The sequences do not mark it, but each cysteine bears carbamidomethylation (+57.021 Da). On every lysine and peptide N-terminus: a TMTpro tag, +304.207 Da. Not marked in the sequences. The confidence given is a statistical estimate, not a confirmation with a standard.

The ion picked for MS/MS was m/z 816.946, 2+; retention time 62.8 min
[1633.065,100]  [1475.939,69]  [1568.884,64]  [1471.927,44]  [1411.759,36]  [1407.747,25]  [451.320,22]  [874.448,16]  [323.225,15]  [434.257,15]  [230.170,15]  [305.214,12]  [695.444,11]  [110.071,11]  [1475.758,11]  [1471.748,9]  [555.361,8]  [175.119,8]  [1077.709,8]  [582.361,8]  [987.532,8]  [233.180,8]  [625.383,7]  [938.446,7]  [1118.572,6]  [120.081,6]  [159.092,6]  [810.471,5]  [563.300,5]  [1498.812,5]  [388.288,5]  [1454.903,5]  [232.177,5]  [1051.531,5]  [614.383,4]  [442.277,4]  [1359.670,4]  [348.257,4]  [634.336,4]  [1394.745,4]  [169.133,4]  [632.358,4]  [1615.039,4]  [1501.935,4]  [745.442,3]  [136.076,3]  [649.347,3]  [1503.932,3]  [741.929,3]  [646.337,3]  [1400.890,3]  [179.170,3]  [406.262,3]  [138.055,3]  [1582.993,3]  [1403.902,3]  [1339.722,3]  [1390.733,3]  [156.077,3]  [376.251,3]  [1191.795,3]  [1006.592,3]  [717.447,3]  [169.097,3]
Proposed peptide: EEM(ox)LDIMK
Probability: 0.90
Mods: oxidation on M3
Formula: C58[13C]14H123N11[15N]4O22S2
Backbone bonds with an ion: 6 of 7
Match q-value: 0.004
Observed mass: 1631.877 Da
Residues the ladder does not order: M3-L4
Peak identities: 305.214 (cleaved tag), 406.262 (a1), 434.257 (b1), 451.320 (y1), 563.300 (b2), 582.361 (y2), 646.337 (b3-CH4SO), 695.444 (y3), 810.471 (y4), 874.448 (b5-CH4SO), 938.446 (b5), 987.532 (b6-CH4SO), 1006.592 (y6-CH4SO), 1051.531 (b6), 1118.572 (b7-CH4SO)

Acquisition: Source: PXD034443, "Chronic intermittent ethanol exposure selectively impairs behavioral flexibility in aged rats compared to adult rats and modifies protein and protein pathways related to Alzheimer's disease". Sample source (organism): Rattus norvegicus. The sample: material: hippocampus; time: aged (70 weeks old at start); tmt mix: ethanol gavage and water gavage rats; fraction: 18. Peptides were generated by digestion with trypsin. The data come from Q Exactive HF.